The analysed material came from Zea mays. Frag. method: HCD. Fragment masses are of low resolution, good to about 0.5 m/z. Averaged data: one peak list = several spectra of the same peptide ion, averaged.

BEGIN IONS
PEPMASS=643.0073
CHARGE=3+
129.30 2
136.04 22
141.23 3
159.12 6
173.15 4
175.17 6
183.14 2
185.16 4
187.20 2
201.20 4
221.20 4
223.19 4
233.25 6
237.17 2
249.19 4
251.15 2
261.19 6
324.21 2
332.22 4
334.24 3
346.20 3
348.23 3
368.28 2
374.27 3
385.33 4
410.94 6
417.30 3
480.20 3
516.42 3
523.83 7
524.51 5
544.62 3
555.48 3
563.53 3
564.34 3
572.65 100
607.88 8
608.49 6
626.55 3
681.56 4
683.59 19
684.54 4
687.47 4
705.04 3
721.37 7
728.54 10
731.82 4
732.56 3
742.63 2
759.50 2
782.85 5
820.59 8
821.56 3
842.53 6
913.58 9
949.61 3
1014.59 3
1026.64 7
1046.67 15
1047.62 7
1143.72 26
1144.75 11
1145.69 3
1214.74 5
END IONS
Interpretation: ISYTTFAPPEHGAGLPLR
Probability correct: 0.99
Modified residues: none
Bonds covered: 12 of 17
Residues the ladder does not order: I1-S2, Y3-T5, G14-L15, P16-L17
Peak assignments: imm Y (136.04), a2 (173.15), y1 (175.17), b2 (201.20), y3-NH3 (368.28), y3 (385.33), y10++ (523.83), y5 (555.48), y11++ (572.65), y12++ (607.88), y6 (626.55), y13++ (681.56), y7 (683.59), y7 M+1 (684.54), y8 (820.59), y8 M+1 (821.56), y9 (949.61), y10 (1046.67), y10 M+1 (1047.62), y11 (1143.72), y11 M+1 (1144.75), y12 (1214.74)